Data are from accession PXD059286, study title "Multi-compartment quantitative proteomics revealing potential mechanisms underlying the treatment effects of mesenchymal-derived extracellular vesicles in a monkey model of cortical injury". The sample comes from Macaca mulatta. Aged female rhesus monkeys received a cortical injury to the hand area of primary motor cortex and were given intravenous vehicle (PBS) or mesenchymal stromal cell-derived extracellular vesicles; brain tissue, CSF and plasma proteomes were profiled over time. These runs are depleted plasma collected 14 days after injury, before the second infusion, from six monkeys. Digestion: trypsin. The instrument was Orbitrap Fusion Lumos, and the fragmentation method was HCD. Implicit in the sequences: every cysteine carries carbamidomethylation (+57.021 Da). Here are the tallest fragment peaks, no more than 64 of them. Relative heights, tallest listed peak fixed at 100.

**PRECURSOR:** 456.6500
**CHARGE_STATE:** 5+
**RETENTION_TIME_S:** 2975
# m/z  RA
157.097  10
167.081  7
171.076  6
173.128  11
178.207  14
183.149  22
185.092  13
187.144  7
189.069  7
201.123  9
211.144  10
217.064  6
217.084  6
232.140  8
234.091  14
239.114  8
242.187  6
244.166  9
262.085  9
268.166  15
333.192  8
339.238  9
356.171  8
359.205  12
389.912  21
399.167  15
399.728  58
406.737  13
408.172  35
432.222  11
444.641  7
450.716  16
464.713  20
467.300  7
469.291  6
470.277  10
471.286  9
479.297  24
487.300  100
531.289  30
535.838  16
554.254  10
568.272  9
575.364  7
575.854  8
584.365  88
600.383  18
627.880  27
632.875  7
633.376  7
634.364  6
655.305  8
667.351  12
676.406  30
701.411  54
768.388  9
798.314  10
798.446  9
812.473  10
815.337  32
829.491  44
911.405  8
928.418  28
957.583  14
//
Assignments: [(244.166, "y2"), (487.300, "y4"), (600.383, "y5"), (829.491, "y7"), (957.583, "y8"), (479.297, "y8²⁺"), (535.838, "y9²⁺"), (584.365, "y10²⁺"), (389.912, "y10³⁺"), (627.880, "y11²⁺"), (676.406, "y12²⁺"), (262.085, "b2"), (815.337, "b7"), (408.172, "b7²⁺"), (928.418, "b8"), (464.713, "b8²⁺"), (469.291, "y4-H2O"), (470.277, "y4-NH3"), (406.737, "y7-NH3²⁺"), (575.364, "y10-H2O²⁺"), (575.854, "y10-NH3²⁺"), (399.167, "b7-H2O²⁺"), (234.091, "a2"), (157.097, "int(PS-CO)"), (167.081, "int(PS-H2O)"), (173.128, "int(TV-CO)"), (185.092, "int(PS)"), (201.123, "int(TV)"), (217.084, "int(TD)"), (239.114, "int(TH)"), (242.187, "int(LK)"), (339.238, "int(PLK)"), (467.300, "int(PLKQ)")]
Putative peptide: CTVTHTDLPSPLKQTISRPK
Reliability: confident, 99%
Chemical formula: C98H167N29O31S | Calculated monoisotopic mass: 2278.2104 Da | Precursor error: +1.4 ppm | Cleavages seen: 11 of 19 | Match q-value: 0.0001 | Order not fixed by the main ion series: C1-T2, V3-D7, Q14-T15, S17-R18, P19-K20
Looks chimeric with: LPGIVAEGR, 2+, precursor 456.27. Ions: b2 211.144, y2 232.140, b3 268.166, y4 432.222, y5 531.289, y8 798.446